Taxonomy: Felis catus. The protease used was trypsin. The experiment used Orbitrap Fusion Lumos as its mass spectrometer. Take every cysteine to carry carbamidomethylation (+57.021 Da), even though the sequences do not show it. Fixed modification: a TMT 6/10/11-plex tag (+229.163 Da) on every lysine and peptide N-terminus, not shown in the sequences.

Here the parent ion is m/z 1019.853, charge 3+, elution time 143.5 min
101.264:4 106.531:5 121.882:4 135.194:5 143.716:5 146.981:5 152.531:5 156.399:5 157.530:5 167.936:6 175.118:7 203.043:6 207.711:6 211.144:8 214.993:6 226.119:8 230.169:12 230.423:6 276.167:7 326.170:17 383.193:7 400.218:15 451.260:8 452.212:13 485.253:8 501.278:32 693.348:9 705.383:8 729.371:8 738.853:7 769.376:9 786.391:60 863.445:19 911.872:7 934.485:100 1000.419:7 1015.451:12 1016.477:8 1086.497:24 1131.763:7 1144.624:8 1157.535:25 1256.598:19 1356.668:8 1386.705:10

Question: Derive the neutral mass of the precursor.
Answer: 3056.537 Da, from (m/z − 1.00728) × 3.

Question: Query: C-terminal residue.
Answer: Arginine (R)

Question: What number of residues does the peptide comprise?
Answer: It contains 27 residues.

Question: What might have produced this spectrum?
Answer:
1. NM(ox)ITGTAPLDGCILVVAANDGPMPQTR (99%)

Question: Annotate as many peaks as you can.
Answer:
y1 175.118
y2 276.167
y4 501.278
y6 729.371
y7 786.391
y9 1015.451
y10 1086.497
y11 1157.535
y12 1256.598
b4 705.383
b6 863.445
b7 934.485
b9 1144.624
int. PL 211.144
int. PQ 226.119
int. PLD 326.170
int. PLDG 383.193
tag ion 230.169

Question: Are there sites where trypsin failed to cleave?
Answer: None were missed.

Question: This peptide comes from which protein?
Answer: Elongation factor Tu (TUFM, A0ABI7Z494), residues 407 to 433.